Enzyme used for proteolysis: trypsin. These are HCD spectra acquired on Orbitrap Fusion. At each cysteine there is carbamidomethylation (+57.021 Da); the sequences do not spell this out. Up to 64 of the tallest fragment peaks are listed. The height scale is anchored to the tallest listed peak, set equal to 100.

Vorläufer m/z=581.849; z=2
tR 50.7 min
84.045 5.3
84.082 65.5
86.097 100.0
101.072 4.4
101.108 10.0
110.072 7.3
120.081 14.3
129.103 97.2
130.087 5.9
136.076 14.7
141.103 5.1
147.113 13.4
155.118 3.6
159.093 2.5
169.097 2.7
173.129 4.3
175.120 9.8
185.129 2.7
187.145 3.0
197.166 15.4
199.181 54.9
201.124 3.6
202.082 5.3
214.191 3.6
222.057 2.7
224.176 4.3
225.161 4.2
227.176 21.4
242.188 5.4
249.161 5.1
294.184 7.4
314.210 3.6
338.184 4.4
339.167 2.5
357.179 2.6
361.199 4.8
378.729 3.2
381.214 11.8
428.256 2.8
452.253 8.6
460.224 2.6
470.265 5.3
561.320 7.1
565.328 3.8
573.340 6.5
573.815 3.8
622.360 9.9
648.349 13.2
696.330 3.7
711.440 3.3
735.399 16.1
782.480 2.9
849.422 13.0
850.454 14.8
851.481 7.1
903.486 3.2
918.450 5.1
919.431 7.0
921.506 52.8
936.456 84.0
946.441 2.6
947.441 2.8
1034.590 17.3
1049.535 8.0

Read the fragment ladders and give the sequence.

The precursor's neutral mass is 1161.683 Da, given m/z 581.849 and charge 2+.

y-ion series, C-terminus onward, starting at 19.018 (water plus a proton):
y1 147.113: +128.095 = K
y2 294.184: +147.071 = F
y3 381.214: +87.030 = S
y4 452.253: +71.039 = A
y5 565.328: +113.075 = L/I
y6 622.360: +57.032 = G
y ion 921.506: +299.146 = possibly L/I + W (order not shown)
y ion 1034.590: +113.084 = L/I
Gap from the last y ion to MH+: 128.10 = K

b ladder as read from the N-terminus, with a proton (1.007) as the base:
b2 242.188: +241.181 = possibly K + L/I (order not shown)
b ion 428.256: +186.068 = possibly W, or A + D, or E + G (order not shown)
b ion 711.440: +283.184 = a stretch of undetermined residues
b ion 782.480: +71.040 = A
MH+ less water exceeds the last b ion by 362.20, corresponding to a stretch of undetermined residues

Between the cleavages of b 428.256 and y 622.360, by the precursor mass: 113.08 = L/I

Sequence with mass gaps: KL{186.068}LGLASFK. Each L may be isoleucine.

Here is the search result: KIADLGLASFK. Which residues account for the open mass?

186.068: AD, 186.064 by calculation
Peptide mass: 1161.676 Da (calculated).

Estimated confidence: 0.99
What each peak is: immonium K-NH3 (84.082) | immonium L/I (86.097) | a1 (101.108) | immonium F (120.081) | y1-H2O (129.103) | y1-NH3 (130.087) | y1 (147.113) | a2 (214.191) | b2-H2O (224.176) | b2-NH3 (225.161) | b2 (242.188) | y2 (294.184) | int. ADLG (357.179) | y3 (381.214) | b4 (428.256) | y4 (452.253) | y5 (565.328) | p-NH3++ (573.340) | y6 (622.360) | b7 (711.440) | b8 (782.480) | y9-H2O (903.486) | y9 (921.506) | y10 (1034.590)